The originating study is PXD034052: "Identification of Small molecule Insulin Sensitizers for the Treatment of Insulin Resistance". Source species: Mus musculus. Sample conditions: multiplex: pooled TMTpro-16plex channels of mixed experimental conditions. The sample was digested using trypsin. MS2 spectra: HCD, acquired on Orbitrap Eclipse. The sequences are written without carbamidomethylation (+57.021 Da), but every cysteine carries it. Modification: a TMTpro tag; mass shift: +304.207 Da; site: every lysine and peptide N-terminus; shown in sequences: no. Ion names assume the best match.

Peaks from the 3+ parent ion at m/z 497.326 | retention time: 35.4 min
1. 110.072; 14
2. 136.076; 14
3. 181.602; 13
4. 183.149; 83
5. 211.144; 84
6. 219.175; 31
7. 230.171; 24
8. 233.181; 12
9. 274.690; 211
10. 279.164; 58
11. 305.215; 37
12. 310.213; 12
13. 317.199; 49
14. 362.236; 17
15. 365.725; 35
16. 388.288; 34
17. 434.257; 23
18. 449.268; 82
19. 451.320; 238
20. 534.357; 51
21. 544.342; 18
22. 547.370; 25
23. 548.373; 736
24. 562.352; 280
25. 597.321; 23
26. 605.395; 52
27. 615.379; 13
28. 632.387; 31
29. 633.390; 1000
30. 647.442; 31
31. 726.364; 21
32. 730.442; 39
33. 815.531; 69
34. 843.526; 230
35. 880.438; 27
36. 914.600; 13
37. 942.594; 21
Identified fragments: 451.320 y1, 548.373 y2, 274.690 y2^2+, 647.442 y3, 310.213 y6^3+, 362.236 b1, 449.268 b2, 562.352 b3, 633.390 b4, 730.442 b5, 843.526 b6, 942.594 b7, 544.342 b3-H2O, 615.379 b4-H2O, 534.357 a3, 605.395 a4, 815.531 a6, 914.600 a7, 183.149 int PL-CO, 211.144 int PL, 305.215 intact tag
Candidates, best first:
* GSLAPLVPK - 99%
Monoisotopic mass: 1488.9525 Da; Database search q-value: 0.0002; Neutral mass: 1488.956 Da